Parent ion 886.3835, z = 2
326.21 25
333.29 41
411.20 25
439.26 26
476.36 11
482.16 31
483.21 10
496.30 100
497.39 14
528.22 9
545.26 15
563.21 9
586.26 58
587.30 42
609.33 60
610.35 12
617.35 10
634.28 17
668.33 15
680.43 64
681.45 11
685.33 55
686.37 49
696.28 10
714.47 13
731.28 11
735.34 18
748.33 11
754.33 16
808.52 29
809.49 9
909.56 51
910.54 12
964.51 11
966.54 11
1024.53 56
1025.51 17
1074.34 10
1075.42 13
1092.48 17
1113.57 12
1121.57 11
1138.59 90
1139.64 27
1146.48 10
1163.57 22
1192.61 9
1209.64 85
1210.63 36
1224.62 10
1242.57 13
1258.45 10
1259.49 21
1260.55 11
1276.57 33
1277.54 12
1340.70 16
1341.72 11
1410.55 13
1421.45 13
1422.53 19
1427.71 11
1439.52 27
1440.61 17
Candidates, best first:
1. DNDSMANDTQALYSAR | very high, 99%
Error: +2.6 ppm; Matched intensity: 69%; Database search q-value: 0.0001; Protein's organism: Bdellovibrio bacteriovorus; Measured neutral mass: 1770.752 Da; Order taken from the database: D1-D3, S14-R16
What each peak is: 333.29 = y3, 496.30 = y4, 609.33 = y5, 680.43 = y6, 808.52 = y7, 909.56 = y8, 1024.53 = y9, 1138.59 = y10, 1209.64 = y11, 1340.70 = y12, 1427.71 = y13, 714.47 = y13++, 563.21 = b5, 634.28 = b6, 748.33 = b7, 964.51 = b9, 1092.48 = b10, 1163.57 = b11, 1276.57 = b12, 1439.52 = b13, 1121.57 = y10-NH3, 1192.61 = y11-NH3, 545.26 = b5-H2O, 731.28 = b7-NH3, 1074.34 = b10-H2O, 1075.42 = b10-NH3, 1146.48 = b11-NH3, 1259.49 = b12-NH3, 1422.53 = b13-NH3, 497.39 = y4 13C, 610.35 = y5 13C, 681.45 = y6 13C, 809.49 = y7 13C, 910.54 = y8 13C, 1025.51 = y9 13C, 1139.64 = y10 13C, 1210.63 = y11 13C, 1260.55 = b12-NH3 13C, 1277.54 = b12 13C, 1341.72 = y12 13C, 1440.61 = b13 13C

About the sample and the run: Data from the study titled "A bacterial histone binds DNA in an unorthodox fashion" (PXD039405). The sample: organism: Bdellovibrio bacteriovorus; material: cells; extract: sucrose gradient top fraction (soluble cytosolic proteins); method: LTQ Orbitrap Velos, CID, 120 min stepped gradient. Digestion: trypsin. Which fragmentation method? CID. Fragment masses are of low resolution, good to about 0.5 m/z.